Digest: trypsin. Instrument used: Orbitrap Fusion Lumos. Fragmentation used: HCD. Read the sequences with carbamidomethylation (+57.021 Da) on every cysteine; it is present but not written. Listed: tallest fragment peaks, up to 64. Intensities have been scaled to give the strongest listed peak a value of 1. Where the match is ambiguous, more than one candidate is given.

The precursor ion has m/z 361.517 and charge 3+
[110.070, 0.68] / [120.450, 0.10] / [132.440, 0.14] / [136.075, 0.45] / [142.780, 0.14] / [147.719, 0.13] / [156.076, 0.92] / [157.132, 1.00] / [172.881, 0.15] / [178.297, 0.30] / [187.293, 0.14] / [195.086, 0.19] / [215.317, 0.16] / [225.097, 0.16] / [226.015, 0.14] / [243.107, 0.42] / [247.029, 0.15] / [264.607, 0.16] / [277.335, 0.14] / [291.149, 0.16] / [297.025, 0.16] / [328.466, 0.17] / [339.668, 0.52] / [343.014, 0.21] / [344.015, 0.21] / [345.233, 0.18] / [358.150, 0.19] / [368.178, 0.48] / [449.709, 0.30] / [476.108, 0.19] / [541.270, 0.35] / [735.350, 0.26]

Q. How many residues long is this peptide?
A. 10 amino acid residues.

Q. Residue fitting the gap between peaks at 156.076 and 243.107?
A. For a gap of 87.031, the match is serine (S), with residue mass 87.032.

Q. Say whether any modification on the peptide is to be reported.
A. Negative.

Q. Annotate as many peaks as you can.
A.
mz,ion
110.070,Imm-H
136.075,Imm-Y
156.076,y1+
157.132,a2+
195.086,internal-GH
225.097,y2-H2O+
243.107,y2+
339.668,y6++
358.150,internal-YGH
368.178,y7++
449.709,y8++
541.270,y5+
735.350,y7+

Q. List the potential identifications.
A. ALYGHGQISH (very strong, 99%)